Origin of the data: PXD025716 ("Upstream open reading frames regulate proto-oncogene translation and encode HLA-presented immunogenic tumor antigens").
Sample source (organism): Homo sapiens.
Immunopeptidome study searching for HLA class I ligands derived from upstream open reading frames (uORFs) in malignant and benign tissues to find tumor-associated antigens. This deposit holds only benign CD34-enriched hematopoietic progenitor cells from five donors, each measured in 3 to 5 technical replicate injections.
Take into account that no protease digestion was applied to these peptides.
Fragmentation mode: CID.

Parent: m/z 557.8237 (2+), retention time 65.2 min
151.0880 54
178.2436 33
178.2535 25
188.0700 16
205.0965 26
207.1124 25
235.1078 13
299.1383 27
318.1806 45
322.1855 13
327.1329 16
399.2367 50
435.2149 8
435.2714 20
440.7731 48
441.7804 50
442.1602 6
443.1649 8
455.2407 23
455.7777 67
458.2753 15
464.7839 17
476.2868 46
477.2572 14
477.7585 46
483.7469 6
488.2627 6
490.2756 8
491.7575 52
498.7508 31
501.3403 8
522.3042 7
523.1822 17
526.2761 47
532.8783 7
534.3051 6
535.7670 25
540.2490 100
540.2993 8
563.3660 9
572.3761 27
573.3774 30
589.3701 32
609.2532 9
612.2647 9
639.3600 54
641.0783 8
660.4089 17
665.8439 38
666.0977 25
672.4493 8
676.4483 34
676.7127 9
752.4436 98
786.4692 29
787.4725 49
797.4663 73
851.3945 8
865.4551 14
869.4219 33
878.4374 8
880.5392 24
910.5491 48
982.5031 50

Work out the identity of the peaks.
| m/z | ion |
|---|---|
| 205.0965 | y(1) |
| 207.1124 | a(2) |
| 235.1078 | b(2) |
| 318.1806 | y(2) |
| 322.1855 | internal LAH |
| 399.2367 | b(7)++ |
| 435.2714 | internal ILAH |
| 440.7731 | y(7)++ |
| 455.2407 | y(3) |
| 455.7777 | b(8)++ |
| 458.2753 | b(4)-H2O |
| 476.2868 | b(4) |
| 522.3042 | y(8)++ |
| 526.2761 | y(4) |
| 589.3701 | b(5) |
| 639.3600 | y(5) |
| 660.4089 | b(6) |
| 752.4436 | y(6) |
| 797.4663 | b(7) |
| 880.5392 | y(7) |
| 910.5491 | b(8) |

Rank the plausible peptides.
AYKILAHLW
Match probability: 0.99
Looks chimeric with: YYDVAKQLL, 2+, precursor 556.80. Ions: b(2) 327.1329, b(3) 442.1602, y(4) 501.3403, y(5) 572.3761, b(5) 612.2647, y(7) 786.4692